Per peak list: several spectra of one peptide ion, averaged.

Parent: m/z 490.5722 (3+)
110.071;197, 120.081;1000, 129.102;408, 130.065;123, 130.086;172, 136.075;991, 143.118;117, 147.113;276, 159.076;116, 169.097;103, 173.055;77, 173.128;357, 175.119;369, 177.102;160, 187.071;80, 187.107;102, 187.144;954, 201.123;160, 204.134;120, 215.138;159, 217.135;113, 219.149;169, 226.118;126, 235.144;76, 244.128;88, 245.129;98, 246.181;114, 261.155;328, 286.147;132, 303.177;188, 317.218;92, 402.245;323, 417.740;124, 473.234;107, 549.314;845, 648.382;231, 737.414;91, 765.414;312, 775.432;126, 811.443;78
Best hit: DGVDAGGSYVFVQR
Certainty: 99%
Runners-up: none
Formula: C64H96N18O22
Monoisotopic mass: 1468.6947 Da
Taxon: Escherichia coli
Residues whose order the peaks leave open: D1-G2, V3-S8
Fragment ions: 175.12 (y1); 303.18 (y2); 402.25 (y3); 549.31 (y4); 648.38 (y5); 811.44 (y6); 173.06 (b2); 244.13 (a3); 159.08 (DA-CO internal); 187.07 (DA internal); 120.08 (F immonium); 136.08 (Y immonium)

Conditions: The sample was prepared from Escherichia coli. MS2 fragmentation method: HCD.